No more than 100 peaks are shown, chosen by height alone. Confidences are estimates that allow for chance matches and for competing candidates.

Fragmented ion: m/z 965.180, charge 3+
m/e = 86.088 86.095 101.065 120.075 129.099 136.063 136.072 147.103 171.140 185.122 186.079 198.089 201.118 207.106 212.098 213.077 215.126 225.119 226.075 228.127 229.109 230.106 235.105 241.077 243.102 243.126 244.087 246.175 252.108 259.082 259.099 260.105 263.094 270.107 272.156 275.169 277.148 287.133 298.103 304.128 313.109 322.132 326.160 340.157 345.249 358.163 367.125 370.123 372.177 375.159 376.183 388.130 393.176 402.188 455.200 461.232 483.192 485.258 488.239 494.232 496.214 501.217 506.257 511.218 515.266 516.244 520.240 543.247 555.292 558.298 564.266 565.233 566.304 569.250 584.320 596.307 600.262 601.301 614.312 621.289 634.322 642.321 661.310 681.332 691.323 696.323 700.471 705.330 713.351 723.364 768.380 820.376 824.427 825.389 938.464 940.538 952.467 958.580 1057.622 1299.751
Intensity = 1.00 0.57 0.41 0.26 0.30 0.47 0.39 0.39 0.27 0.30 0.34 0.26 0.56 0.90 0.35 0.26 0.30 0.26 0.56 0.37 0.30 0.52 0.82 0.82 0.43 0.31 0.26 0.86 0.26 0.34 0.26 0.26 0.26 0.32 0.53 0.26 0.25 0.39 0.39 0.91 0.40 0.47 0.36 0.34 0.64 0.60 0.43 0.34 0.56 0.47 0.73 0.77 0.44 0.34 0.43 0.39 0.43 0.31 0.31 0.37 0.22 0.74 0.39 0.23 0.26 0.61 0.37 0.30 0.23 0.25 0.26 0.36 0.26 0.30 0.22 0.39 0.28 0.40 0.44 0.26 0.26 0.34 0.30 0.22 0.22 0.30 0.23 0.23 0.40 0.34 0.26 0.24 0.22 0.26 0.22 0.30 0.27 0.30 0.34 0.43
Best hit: YASALFDIANESAQLNQVEEELIVVK
Confidence: strong
Modifications: none
Formula: C129H205N31O44
Calculated mass: 2892.4757 Da
Backbone bonds with an ion: 7 of 25
Residues whose order the peaks leave open: Y1-A2, S3-A4, F6-A9, N10-Q17, V18-E20, E21-I23, V24-K26
Peaks accounted for:
86.095 Imm-L/I
235.105 b2
304.128 b3-18
345.249 y3
375.159 b4-18
393.176 b4
506.257 b5
700.471 y6
940.538 y8-18
952.467 b9
1057.622 y9

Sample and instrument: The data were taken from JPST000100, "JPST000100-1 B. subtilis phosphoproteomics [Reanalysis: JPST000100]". Taxon: Bacillus subtilis. Experimental condition: extract: phosphopeptide enrichment. enzyme=trypsin. MS instrument: TripleTOF 5600.